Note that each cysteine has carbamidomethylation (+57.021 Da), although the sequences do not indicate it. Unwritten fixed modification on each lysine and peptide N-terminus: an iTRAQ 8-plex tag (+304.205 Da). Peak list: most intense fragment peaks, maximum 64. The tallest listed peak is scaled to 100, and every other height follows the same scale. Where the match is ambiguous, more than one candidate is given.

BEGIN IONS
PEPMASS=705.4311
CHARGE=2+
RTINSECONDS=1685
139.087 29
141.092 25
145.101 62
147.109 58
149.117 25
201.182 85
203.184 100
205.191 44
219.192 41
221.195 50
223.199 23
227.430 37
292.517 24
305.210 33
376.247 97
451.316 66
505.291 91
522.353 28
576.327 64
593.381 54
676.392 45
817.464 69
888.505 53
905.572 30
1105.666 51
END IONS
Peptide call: AEAQIAAK 99%
Mods: only the fixed ones
Formula: C48[13C]14H108N16[15N]2O18
Theoretical neutral mass: 1408.8499 Da
Error: -1.6 ppm
Cleavages seen: 6 of 7
Measured neutral mass: 1408.848 Da
Peaks accounted for:
  376.247 b1
  505.291 b2
  817.464 b5
  451.316 y1
  576.327 b3
  593.381 y3
  888.505 b6
  305.210 intact tag
  905.572 y6
  522.353 y2

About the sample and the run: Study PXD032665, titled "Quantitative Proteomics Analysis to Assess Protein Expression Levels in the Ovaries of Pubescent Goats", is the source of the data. The sample was sourced from Capra hircus. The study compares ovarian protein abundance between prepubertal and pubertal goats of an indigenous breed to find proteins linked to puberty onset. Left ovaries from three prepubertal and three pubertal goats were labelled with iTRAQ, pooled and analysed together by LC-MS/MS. The sample: strain: Anhui white goat; material: ovary; itraq mix: prepubertal and pubertal ovaries. The protease here was trypsin. Analysis was carried out on Q Exactive HF.